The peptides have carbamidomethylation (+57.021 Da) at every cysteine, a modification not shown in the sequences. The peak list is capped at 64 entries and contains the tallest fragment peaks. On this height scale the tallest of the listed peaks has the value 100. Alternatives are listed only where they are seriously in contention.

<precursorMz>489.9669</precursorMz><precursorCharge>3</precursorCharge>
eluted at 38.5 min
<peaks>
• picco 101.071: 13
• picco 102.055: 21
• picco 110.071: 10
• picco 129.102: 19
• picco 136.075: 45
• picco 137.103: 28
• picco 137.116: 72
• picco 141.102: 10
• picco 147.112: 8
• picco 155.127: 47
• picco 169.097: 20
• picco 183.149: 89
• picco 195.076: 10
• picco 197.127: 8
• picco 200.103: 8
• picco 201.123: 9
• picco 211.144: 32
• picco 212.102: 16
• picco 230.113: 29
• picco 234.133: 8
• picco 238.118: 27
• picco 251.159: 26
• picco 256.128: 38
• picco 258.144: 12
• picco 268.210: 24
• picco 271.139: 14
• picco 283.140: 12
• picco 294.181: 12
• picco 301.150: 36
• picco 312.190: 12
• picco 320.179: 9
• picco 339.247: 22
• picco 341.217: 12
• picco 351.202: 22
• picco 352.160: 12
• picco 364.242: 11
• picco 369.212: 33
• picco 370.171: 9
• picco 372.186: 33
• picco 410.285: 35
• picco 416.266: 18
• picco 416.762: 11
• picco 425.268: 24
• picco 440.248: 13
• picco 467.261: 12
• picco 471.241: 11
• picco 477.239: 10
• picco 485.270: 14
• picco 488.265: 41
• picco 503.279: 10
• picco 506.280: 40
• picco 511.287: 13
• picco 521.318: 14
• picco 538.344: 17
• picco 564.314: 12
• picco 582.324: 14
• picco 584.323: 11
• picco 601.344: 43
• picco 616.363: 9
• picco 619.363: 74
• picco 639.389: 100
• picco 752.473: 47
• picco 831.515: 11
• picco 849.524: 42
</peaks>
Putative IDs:
1) K[+8.0142]NPASLPLTQAALK[+8.0142] | 0.99
Mods: a heavy SILAC label on K1 and a heavy SILAC label on K14; Elemental formula: C53[13C]12H114N14[15N]4O19; Calculated mass: 1466.8792 Da; Precursor mass error: -0.2 ppm; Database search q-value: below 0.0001; Source protein: Treacle protein (TCOF1, Q13428); Taxon: Homo sapiens; Neutral mass: 1466.879 Da; Order taken from the database: K1-N2, P3-S5
Peak annotations: {"y1": 155.127, "y2": 268.210, "y3": 339.247, "y4": 410.285, "y5": 538.344, "y6": 639.389, "y7": 752.473, "y8": 849.524, "y8 2+": 425.268, "b2": 251.159, "b5": 506.280, "b6": 619.363, "y1-H2O": 137.116, "y5-NH3": 521.318, "y8-H2O": 831.515, "y8-H2O 2+": 416.266, "b2-NH3": 234.133, "b4-H2O 2+": 201.123, "b5-H2O": 488.265, "internal PA-CO": 141.102, "internal PA": 169.097, "internal LP-CO": 183.149, "internal QA": 200.103, "internal LP": 211.144, "internal NP": 212.102, "internal TQ": 230.113, "internal PAS-H2O": 238.118, "internal PAS": 256.128, "internal QAA": 271.139, "internal NPA": 283.140, "internal PLT-H2O": 294.181, "internal TQA": 301.150, "internal PLT": 312.190, "internal PASL": 369.212, "internal NPAS": 370.171, "internal TQAA": 372.186, "internal PLTQ": 440.248, "internal PLTQA": 511.287, "internal PLTQAA": 582.324, "Q immonium": 101.071}

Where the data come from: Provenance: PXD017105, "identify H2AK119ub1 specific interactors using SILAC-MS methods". Origin (species): Homo sapiens. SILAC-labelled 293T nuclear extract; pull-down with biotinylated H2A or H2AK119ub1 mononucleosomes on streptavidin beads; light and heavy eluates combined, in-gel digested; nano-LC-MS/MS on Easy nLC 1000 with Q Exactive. Conditions of this sample: strain: HEK293T; material: nuclear extract pull-down; extract: mononucleosome pull-down, in-gel digest; bait: H2AK119ub1 mononucleosome and unmodified H2A mononucleosome mixed. The proteins had been digested by trypsin. Spectra were acquired by HCD fragmentation; the instrument was Q Exactive.